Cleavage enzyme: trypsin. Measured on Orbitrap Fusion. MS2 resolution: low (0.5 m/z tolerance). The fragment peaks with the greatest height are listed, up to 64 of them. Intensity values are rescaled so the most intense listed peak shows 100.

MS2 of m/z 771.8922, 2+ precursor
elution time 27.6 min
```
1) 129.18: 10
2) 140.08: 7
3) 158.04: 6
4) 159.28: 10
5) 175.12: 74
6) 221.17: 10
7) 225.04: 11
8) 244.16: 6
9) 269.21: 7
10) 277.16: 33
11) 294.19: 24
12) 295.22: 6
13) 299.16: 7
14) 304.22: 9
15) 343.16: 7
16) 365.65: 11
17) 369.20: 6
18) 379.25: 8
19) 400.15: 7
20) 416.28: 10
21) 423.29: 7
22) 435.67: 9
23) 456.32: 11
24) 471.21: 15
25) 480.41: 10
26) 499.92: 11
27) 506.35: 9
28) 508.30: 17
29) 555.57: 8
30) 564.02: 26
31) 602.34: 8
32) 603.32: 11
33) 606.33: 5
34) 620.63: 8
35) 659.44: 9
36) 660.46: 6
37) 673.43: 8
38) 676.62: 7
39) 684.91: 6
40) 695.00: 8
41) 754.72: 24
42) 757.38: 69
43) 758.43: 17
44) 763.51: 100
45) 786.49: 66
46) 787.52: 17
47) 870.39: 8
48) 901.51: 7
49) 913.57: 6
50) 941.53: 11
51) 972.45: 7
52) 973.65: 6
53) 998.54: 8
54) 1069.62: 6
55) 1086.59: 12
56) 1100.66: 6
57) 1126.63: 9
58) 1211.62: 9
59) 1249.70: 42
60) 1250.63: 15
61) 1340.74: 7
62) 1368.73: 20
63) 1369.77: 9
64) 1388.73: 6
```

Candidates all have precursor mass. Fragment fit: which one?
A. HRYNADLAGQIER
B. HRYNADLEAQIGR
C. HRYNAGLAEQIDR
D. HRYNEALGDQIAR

A fits best. Looking at matched b and y ions, we get 23 for A, 15 for B, 10 for C and 11 for D.

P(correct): 0.99
Annotation: 175.12: y1 | 304.22: y2 | 602.34: y5 | 673.43: y6 | 786.49: y7 | 901.51: y8 | 972.45: y9 | 1086.59: y10 | 1249.70: y11 | 294.19: b2 | 757.38: b6 | 379.25: b6^2+ | 870.39: b7 | 941.53: b8 | 998.54: b9 | 499.92: b9^2+ | 1126.63: b10 | 564.02: b10^2+ | 620.63: b11^2+ | 1368.73: b12 | 684.91: b12^2+ | 158.04: y1-NH3 | 1069.62: y10-NH3 | 1388.73: y12-NH3 | 277.16: b2-NH3 | 913.57: a8 | 1211.62: a11 | 1340.74: a12 | 758.43: b6 isotope | 787.52: y7 isotope | 1250.63: y11 isotope | 1369.77: b12 isotope